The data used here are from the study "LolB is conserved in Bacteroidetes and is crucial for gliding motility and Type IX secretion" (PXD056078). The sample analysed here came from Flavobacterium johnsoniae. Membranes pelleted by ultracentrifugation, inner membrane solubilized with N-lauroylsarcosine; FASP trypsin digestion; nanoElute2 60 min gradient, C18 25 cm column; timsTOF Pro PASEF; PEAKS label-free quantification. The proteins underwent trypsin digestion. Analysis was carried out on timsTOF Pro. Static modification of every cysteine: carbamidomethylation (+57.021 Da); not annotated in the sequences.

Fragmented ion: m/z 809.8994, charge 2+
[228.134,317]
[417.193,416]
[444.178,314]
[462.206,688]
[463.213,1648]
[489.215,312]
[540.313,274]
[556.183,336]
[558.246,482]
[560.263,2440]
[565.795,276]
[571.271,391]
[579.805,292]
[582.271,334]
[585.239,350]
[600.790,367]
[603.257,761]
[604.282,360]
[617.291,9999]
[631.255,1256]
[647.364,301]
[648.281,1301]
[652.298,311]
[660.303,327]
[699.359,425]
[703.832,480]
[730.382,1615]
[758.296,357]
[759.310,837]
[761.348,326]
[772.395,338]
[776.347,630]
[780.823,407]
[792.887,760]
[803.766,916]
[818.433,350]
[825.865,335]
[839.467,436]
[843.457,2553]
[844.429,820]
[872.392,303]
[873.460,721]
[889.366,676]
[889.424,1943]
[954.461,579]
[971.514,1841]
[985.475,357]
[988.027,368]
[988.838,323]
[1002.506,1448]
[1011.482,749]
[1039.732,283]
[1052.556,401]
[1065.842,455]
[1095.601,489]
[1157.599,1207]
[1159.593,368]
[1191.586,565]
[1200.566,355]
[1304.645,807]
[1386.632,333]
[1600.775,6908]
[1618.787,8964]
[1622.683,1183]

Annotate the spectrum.
463.213 (y5), 560.263 (y6 +P), 617.291 (y7 +G), 730.382 (y8 +I), 843.457 (y9 +L), 971.514 (y10 +Q), 1157.599 (y11 +W), 1304.645 (y12 +F), 462.206 (b4), 648.281 (b5 +W), 776.347 (b6 +Q), 889.424 (b7 +L), 1002.506 (b8 +I), 631.255 (b5-NH3), 759.310 (b6-NH3), 872.392 (b7-NH3), 985.475 (b8-NH3), 1618.787 (p)

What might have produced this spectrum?
QGEFWQLIGPN(deam)GSGK
Estimated confidence: fairly high

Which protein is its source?
Molybdate transport system ATP-binding protein (SAMN05444388_10432, A0A1M5M387), residues 207 to 221; number of other genes with the same peptide: 1.